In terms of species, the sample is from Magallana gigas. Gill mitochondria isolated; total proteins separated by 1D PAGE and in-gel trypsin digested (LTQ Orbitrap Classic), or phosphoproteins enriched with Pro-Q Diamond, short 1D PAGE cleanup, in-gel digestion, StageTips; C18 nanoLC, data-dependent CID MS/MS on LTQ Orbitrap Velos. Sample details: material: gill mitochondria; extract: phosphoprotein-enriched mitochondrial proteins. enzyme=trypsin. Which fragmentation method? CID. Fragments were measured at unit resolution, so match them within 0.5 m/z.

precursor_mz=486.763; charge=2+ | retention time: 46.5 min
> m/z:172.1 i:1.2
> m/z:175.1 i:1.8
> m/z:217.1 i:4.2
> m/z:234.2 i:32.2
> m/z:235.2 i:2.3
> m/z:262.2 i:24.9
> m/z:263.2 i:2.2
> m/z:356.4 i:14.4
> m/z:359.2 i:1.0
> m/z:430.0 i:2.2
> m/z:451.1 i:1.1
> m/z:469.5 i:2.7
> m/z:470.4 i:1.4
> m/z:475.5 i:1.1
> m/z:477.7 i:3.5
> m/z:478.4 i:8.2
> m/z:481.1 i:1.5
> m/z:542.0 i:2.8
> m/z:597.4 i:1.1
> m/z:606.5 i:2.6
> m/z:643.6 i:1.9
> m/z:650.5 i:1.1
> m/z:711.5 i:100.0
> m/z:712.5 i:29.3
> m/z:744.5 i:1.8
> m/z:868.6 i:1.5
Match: NFPAEVAPK
Reliability: 85%
Modified residues: none
Calculated mass: 971.5076 Da
Intensity explained: 71%
Backbone bonds with an ion: 1 of 8
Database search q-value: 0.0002
Precursor neutral mass: 971.511 Da
Fragment assignments: a2 234.2; b2 262.2; y7++ 356.4; p-H2O++ 477.7; y7 711.5